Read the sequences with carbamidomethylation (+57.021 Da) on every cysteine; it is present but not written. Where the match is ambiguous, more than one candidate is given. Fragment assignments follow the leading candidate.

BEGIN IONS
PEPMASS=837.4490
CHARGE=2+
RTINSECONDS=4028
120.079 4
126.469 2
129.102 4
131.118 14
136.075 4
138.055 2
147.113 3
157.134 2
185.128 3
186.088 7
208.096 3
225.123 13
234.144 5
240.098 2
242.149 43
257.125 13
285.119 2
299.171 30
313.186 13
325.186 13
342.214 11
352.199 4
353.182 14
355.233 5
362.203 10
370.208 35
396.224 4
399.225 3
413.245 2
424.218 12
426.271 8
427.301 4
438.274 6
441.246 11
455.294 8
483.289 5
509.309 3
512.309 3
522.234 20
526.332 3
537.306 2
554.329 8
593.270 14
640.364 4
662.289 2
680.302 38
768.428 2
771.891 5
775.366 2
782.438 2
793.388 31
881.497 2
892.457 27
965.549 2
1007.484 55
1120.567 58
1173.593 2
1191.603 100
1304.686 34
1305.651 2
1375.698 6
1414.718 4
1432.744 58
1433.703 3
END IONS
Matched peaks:
- y1, 147.113
- y2, 234.144
- y4, 362.203
- y5, 522.234
- y6, 593.270
- y7, 680.302
- y8, 793.388
- y9, 892.457
- y10, 1007.484
- y11, 1120.567
- y12, 1191.603
- y13, 1304.686
- y15, 1432.744
- b2, 242.149
- b3, 299.171
- b4, 370.208
- b5, 483.289
- b6, 554.329
- b8, 782.438
- y1-18, 129.102
- y7-18, 662.289
- y12-18, 1173.593
- b2-17, 225.123
- b4-18, 352.199
- b4-17, 353.182
- b6-17, 537.306
- a4, 342.214
- a5, 455.294
- a6, 526.332
- internal AI-28, 157.134
- internal AI, 185.128
- internal QG, 186.088
- internal QGA, 257.125
- internal GAIA, 313.186
- internal ALDV, 399.225
Best match: IQGAIALDVLSACGASK (0.99)
Chemical formula: C71H124N20O24S
Calculated mass: 1672.8818 Da
Error: +1.0 ppm
Cleavages seen: 14 of 16
Protein match: CFEM domain-containing protein (SMACR_08019, A0A8S8ZT60)
Precursor neutral mass: 1672.883 Da
Residues the ladder does not order: I1-Q2, G14-A15

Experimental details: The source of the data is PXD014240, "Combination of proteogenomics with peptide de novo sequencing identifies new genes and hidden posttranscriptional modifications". Organism(s): Sordaria macrospora. Sample details: strain: R19027 (wild type); genotype: wild type; genome: PRJNA391581; material: mycelium; time: 7 days; medium: BMM liquid medium; method: trypsin digestion, pH 8. Proteolysis was carried out with trypsin.